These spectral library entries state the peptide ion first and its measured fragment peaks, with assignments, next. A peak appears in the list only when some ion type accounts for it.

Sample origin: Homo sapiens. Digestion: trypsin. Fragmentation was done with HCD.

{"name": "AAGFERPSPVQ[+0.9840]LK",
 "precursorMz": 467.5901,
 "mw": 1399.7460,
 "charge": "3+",
 "peak_list": [[769.450,0.05,"y7"],[665.364,0.17,"y12^2+"],[629.845,1.00,"y11^2+"],[601.332,0.09,"y10^2+"],[585.363,0.07,"y5"],[527.799,0.09,"y9^2+"],[490.242,0.07,"int. GFER"],[463.279,0.04,"y8^2+"],[389.240,0.05,"y3"],[371.229,0.06,"y3-H2O"],[326.170,0.03,"int. PVQ[+0.9840]"],[260.197,0.48,"y2"],[242.186,0.08,"y2-H2O"],[205.098,0.05,"int. GF"],[200.103,0.08,"b3"],[197.129,0.02,"int. PV"],[177.103,0.10,"int. GF-CO"],[147.113,0.19,"y1"],[143.082,0.56,"b2"],[130.087,0.13,"y1-NH3"],[129.103,0.22,"y1-H2O"],[129.066,0.05,"int. AG"],[120.081,0.15,"Imm-F"],[115.087,0.79,"a2"]]}
Estimated probability: 99%

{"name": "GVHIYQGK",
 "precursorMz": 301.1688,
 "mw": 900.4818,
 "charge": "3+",
 "peak_list": [[608.342,0.13,"y5"],[591.315,0.11,"y5-NH3"],[570.306,0.04,"b5"],[542.308,0.04,"a5"],[495.258,0.15,"y4"],[478.231,0.03,"y4-NH3"],[414.217,0.04,"int. HIY"],[407.242,0.14,"b4"],[379.247,0.08,"a4"],[373.205,0.09,"y6^2+"],[364.692,0.12,"y6-NH3^2+"],[350.220,0.11,"int. VHI"],[349.151,0.01,"int. YQG"],[332.194,0.07,"y3"],[315.167,0.83,"y3-NH3"],[314.184,0.17,"y3-H2O"],[294.157,0.54,"b3"],[292.131,0.05,"int. YQ"],[276.147,0.39,"b3-H2O"],[251.151,0.33,"int. HI"],[237.136,0.26,"int. VH"],[223.156,0.37,"int. HI-CO"],[209.140,0.04,"int. VH-CO"],[204.135,0.35,"y2"],[187.108,0.08,"y2-NH3"],[186.124,0.16,"y2-H2O"],[186.089,0.08,"int. QG"],[158.087,0.03,"y3-NH3^2+"],[157.097,0.03,"b2"],[147.113,0.20,"y1"],[136.076,0.57,"Imm-Y"],[130.087,0.25,"y1-NH3"],[129.103,1.00,"a2"],[110.072,0.69,"Imm-H"]]}
Estimated probability: 99%